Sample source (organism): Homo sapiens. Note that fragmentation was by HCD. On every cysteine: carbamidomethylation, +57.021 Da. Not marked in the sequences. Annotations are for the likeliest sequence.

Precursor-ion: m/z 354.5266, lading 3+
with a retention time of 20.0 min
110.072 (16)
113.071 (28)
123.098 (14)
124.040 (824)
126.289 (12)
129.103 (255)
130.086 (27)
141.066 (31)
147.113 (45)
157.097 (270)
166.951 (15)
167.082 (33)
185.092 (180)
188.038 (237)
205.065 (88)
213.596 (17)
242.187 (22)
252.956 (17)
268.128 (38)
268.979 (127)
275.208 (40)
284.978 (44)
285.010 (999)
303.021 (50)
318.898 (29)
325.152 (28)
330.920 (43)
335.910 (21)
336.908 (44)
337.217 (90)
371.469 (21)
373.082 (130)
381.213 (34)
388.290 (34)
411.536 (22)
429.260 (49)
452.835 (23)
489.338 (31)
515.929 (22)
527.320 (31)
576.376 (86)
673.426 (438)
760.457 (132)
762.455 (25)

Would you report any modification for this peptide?
Yes, this peptide carries oxidation on M2.

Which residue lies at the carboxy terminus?
Lysine (K)

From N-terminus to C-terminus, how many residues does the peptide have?
10 residues in total.

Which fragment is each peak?
147.11 -> y_1, 275.21 -> y_2, 388.29 -> y_3, 489.34 -> y_4, 576.38 -> y_5, 673.43 -> y_6, 337.22 -> y_6(2+), 760.46 -> y_7, 429.26 -> y_8(2+), 205.07 -> b_2, 129.10 -> y_1-H2O, 130.09 -> y_1-NH3, 141.07 -> b_2-CH4SO, 325.15 -> b_4-CH4SO, 527.32 -> int. PSTLK

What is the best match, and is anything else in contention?
GM[Oxidation]PSPSTLKK
Estimated confidence: 0.99
Alternatives: nothing close